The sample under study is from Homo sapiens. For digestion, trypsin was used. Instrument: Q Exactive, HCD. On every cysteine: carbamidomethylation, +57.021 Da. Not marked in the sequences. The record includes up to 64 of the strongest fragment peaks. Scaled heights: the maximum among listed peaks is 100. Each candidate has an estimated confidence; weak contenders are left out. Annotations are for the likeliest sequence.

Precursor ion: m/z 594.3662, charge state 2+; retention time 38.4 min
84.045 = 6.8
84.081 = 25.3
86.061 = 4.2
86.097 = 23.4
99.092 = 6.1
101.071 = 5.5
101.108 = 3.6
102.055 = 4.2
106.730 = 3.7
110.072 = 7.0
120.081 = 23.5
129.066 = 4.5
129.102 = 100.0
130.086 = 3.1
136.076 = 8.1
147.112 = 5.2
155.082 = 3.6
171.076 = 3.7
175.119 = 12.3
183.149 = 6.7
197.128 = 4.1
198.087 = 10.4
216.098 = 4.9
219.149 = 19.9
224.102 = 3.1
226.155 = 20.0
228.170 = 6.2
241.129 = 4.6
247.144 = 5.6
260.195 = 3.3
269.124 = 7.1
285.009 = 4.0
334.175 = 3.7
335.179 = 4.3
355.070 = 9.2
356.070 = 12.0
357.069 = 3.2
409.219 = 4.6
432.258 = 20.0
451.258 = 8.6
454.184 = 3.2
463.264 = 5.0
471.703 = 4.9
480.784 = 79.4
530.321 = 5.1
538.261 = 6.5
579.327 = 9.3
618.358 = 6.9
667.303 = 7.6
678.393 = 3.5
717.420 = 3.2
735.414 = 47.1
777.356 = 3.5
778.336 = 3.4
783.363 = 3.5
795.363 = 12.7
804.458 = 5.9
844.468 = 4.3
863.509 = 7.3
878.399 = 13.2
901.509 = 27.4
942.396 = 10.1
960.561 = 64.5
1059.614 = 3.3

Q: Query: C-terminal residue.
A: Arginine, written R.

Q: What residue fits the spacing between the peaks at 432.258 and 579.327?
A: Between the peaks lies a gap of 147.069, matching phenylalanine (F), for which the residue mass is 147.068.

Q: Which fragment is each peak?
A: 175.12 y1; 432.26 y4; 579.33 y5; 678.39 y6; 735.41 y7; 863.51 y8; 960.56 y9; 480.78 y9++; 530.32 y10++; 228.17 b2; 101.11 a1; 197.13 internal VP; 226.16 internal PK; 334.18 internal VFS; 84.08 imm. K-NH3; 86.10 imm. L/I; 120.08 imm. F

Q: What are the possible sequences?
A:
1) KVPKGVFSGLR (99%)
Likely interfering peptide: FVM[Oxidation]QEEFSR (2+, m/z 594.77): 247.14 b2; 409.22 y3; 538.26 y4; 667.30 y5; 795.36 y6; 942.40 y7